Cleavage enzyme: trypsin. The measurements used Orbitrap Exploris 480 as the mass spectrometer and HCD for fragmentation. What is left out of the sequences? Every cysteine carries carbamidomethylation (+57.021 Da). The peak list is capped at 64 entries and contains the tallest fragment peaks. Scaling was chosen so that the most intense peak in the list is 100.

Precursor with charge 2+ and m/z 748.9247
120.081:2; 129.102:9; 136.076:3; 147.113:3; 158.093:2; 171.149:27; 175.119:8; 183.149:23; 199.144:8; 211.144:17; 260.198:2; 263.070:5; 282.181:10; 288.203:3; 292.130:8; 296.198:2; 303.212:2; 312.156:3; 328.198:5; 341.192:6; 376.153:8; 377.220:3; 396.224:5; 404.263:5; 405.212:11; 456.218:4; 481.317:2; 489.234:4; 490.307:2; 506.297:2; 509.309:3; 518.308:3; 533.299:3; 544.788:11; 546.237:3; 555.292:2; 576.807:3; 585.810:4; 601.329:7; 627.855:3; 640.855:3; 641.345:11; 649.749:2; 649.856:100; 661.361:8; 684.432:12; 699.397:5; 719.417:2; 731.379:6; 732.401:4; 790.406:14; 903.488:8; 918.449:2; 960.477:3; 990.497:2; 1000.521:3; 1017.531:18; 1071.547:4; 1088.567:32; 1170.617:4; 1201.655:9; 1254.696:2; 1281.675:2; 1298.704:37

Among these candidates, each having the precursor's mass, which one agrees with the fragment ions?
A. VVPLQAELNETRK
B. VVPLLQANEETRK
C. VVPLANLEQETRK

Option C, VVPLANLEQETRK. Per candidate, the matched b and y ions number 13 for A, 13 for B and 17 for C.

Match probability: 99%
Labelled peaks:
- y1-H2O, 129.102
- y1, 147.113
- a2, 171.149
- int. PL-CO, 183.149
- b2, 199.144
- int. PL, 211.144
- int. PLA, 282.181
- b3, 296.198
- y2, 303.212
- int. PLAN, 396.224
- y3, 404.263
- int. PLANL, 509.309
- y4, 533.299
- y9++, 544.788
- y10++, 601.329
- y11-H2O++, 640.855
- y11-NH3++, 641.345
- y11++, 649.856
- y5, 661.361
- y12++, 699.397
- y6, 790.406
- y7, 903.488
- y8, 1017.531
- y9-NH3, 1071.547
- y9, 1088.567
- y10, 1201.655
- y11-NH3, 1281.675
- y11, 1298.704